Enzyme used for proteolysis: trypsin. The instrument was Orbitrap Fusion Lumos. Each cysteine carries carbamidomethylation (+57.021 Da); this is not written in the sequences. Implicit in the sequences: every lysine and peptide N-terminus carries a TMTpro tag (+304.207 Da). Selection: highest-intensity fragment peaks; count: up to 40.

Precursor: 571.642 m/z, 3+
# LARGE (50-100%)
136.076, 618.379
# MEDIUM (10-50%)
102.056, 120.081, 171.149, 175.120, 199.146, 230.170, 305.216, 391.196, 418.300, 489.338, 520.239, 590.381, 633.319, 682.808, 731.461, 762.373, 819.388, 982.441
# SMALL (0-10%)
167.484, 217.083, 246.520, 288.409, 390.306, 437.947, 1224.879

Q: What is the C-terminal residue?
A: Residue: arginine (R).

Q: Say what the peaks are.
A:
| m/z | ion |
|---|---|
| 175.120 | y1 |
| 391.196 | y3 |
| 520.239 | y4 |
| 633.319 | y5 |
| 762.373 | y6 |
| 819.388 | y7 |
| 982.441 | y8 |
| 418.300 | b1 |
| 489.338 | b2 |
| 618.379 | b3 |
| 731.461 | b4 |
| 390.306 | a1 |
| 590.381 | a3 |
| 217.083 | int ES |
| 102.056 | immonium E |
| 136.076 | immonium Y |
| 305.216 | tag ion |

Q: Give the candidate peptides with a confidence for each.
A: LAELYGEIESER
ID confidence: near certain, 99%

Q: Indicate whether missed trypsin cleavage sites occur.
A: Missed cleavages: none.